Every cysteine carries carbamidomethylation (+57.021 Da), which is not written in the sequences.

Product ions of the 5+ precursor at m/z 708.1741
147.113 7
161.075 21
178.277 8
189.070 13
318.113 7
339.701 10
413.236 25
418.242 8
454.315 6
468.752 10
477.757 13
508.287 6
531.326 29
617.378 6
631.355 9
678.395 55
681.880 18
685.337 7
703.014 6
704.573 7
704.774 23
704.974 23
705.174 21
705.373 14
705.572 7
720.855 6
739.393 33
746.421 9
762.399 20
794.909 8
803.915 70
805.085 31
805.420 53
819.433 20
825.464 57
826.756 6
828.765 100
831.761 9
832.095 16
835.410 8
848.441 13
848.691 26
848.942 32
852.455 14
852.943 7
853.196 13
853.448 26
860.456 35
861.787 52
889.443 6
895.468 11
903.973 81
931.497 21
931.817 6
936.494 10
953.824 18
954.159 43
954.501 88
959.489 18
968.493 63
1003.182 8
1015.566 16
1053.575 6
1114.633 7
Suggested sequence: ARLLYEANLPENFRRPQTDQAVEFFIRDK - 99%
Formula: C159H246N46O46 | Share of listed intensity explained: 55% | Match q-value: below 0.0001 | Neutral mass: 3535.834 Da
Explained peaks: 147.113: y(1) | 339.701: y(5)++ | 413.236: y(6)++ | 418.242: y(3) | 454.315: b(4) | 468.752: y(7)-H2O++ | 477.757: y(7)++ | 531.326: y(4) | 617.378: b(5) | 678.395: y(5) | 704.573: precursor-H2O^5 | 704.774: precursor-NH3^5 | 704.974: precursor-NH3^5 isotope | 705.174: precursor-NH3^5 2nd isotope | 705.373: precursor-NH3^5 3rd isotope | 746.421: b(6) | 762.399: b(19)+++ | 805.085: b(20)+++ | 805.420: b(20)+++ isotope | 825.464: y(6) | 828.765: b(21)+++ | 831.761: y(20)+++ | 832.095: y(20)+++ isotope | 861.787: b(22)+++ | 931.497: b(8) | 936.494: y(7)-H2O | 953.824: b(24)+++ | 954.159: b(24)+++ isotope | 954.501: y(7) | 1053.575: y(8)

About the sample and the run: The study's record names Homo sapiens and Mus musculus. Conditions of this sample: genotype: JMJD5 wild type. enzyme=trypsin. Instrument: Orbitrap Fusion Lumos (fragmentation by HCD).